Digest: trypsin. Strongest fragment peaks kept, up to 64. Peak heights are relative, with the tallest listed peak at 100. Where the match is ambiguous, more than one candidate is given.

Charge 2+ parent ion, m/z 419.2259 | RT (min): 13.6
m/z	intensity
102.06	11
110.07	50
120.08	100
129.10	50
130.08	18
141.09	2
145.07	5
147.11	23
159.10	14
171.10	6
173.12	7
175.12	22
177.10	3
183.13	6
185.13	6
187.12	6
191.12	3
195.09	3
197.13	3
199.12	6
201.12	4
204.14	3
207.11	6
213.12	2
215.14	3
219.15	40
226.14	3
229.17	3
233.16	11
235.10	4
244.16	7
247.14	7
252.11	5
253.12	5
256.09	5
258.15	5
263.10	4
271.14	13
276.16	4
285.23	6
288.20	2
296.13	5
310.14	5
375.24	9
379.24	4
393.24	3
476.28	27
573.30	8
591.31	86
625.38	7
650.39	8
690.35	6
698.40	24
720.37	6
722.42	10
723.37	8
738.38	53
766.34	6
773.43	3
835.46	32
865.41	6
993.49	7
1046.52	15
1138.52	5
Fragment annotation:
- 120.08: immonium F
- 175.12: y1
- 197.13: int TL-H2O
- 201.12: int LS
- 215.14: int TL
- 219.15: a2
- 247.14: b2
- 263.10: int FD
- 375.24: y3
- 476.28: y4
- 573.30: y5-H2O
- 591.31: y5
- 720.37: y6-H2O
- 738.38: y6
Match: VFDTLSR
P(correct): 95%
PTMs: none
Chemical formula: C37H60N10O12
Theoretical neutral mass: 836.4392 Da
Precursor error: -2.3 ppm
Explained intensity: 45%
Cleavages seen: 5 of 6
Residues the ladder does not order: L5-S6